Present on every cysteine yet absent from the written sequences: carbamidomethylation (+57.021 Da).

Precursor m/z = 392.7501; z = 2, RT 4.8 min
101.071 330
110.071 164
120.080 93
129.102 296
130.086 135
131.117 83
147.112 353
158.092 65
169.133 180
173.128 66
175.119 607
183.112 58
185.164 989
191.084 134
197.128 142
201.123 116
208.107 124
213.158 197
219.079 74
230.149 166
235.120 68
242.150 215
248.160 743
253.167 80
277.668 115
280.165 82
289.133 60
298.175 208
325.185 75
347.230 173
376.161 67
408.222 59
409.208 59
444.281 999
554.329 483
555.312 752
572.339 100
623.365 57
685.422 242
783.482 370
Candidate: VLQPVTK
Reliability: secure, 99%
Alternative assignments: none close
Mods: none
Elemental formula: C36H65N9O10
Theoretical neutral mass: 783.4854 Da
Bond coverage: 6 of 6
Observed mass: 783.486 Da
Order not fixed by the main ion series: none
Fragment ions: 101.07: Imm-Q; 129.10: y1-H2O; 130.09: y1-NH3; 147.11: y1; 169.13: int(PV-CO); 173.13: int(VT-CO); 183.11: int(VT-H2O); 185.16: a2; 197.13: int(PV); 201.12: int(VT); 213.16: b2; 230.15: y2-H2O; 242.15: int(LQ); 248.16: y2; 277.67: y5-H2O 2+; 280.17: int(PVT-H2O); 298.18: int(PVT); 325.19: int(QPV); 347.23: y3; 444.28: y4; 554.33: y5-H2O; 555.31: y5-NH3; 572.34: y5; 685.42: y6

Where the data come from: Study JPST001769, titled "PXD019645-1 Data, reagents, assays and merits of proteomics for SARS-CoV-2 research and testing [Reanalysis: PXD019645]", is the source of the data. Proteolysis: trypsin. Run on Orbitrap Fusion Lumos.